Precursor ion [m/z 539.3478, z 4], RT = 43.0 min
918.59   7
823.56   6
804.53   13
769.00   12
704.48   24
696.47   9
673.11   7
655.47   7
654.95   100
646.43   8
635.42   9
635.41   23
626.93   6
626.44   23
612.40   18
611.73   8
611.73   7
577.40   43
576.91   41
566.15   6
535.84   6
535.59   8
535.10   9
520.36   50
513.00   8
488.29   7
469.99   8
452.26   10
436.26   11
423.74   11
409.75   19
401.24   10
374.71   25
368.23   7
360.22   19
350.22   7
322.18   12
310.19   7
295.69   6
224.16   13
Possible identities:
* HLAPKAEVGVIAKALVRLLR - 0.99
Formula: C99H176N30O23 | Monoisotopic mass: 2153.3525 Da | Precursor error: +4.5 ppm | Matched intensity: 67% | Bond coverage: 10 of 19 | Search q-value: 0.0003 | Protein match: AP-3 complex subunit beta-2 (Ap3b2, Q9JME5) | Residues: 330-349 | Observed mass: 2153.362 Da | Residues whose order the peaks leave open: P4-K5, A12-R20
What each peak is: b3 = 322.18, internal APKA = 368.23, b8^2+ = 423.74, b9^2+ = 452.26, y13^3+ = 469.99, y14^3+ = 513.00, y9^2+ = 520.36, prec-NH3^4+ = 535.10, y10^2+ = 576.91, y10^2+ 13C = 577.40, y17^3+ = 611.73, y11^2+ = 626.44, y18^3+ = 635.41, y12-NH3^2+ = 646.43, y12^2+ = 654.95, y19^3+ = 673.11, y13^2+ = 704.48, y14^2+ = 769.00, y15^2+ = 804.53, y7-NH3 = 823.56

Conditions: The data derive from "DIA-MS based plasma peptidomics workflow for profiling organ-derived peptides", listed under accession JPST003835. Sample from Mus musculus. The sample: material: hippocampus; extract: endogenous peptide extract. Undigested sample; no protease applied. Spectra were acquired on timsTOF HT.